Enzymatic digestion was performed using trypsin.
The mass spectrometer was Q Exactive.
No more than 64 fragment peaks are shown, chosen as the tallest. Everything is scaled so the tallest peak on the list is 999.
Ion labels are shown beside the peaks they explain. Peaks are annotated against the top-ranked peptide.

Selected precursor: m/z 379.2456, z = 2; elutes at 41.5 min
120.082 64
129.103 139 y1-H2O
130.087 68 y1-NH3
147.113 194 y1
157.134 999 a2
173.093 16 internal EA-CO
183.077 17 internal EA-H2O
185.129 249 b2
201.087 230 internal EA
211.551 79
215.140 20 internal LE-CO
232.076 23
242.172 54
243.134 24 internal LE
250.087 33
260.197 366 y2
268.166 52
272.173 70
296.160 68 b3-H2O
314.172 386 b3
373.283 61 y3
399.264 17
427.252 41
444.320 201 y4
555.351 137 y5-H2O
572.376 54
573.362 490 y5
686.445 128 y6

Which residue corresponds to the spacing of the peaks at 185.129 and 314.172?
Gap: 129.043 | Match: glutamate (E) | Residue mass: 129.043

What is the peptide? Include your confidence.
1. ALEAILK (99%)

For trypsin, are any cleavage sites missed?
Zero.

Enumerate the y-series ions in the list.
y1, y2, y3, y4, y5 and y6.

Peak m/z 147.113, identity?
m/z 147.113 represents y1, namely the last residue (K), charge 1+.